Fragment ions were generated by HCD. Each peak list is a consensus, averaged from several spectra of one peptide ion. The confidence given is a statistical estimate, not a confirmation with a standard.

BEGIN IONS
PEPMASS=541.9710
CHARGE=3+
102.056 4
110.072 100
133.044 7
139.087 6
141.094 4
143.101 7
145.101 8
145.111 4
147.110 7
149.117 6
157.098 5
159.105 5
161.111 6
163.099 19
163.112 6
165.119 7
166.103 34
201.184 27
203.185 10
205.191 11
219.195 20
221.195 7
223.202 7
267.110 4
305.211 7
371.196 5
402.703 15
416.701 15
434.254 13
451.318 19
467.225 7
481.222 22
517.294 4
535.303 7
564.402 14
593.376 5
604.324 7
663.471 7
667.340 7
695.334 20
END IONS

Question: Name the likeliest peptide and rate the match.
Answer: {"[iTRAQ8plex]-ETC[Carbamidomethyl]HEVLK[iTRAQ8plex]": "99%"}

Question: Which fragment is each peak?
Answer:
102.06  Imm-E
110.07  Imm-H
133.04  Imm-C(cam)
267.11  int HE
305.21  whole tag
416.70  b4(2+)
434.25  b1
451.32  y1
481.22  b5(2+)
517.29  b2-H2O
535.30  b2
564.40  y2
663.47  y3
667.34  a3
695.33  b3

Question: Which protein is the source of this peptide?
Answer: Citrate synthase (gltA, P0ABH7), residues 321 to 328.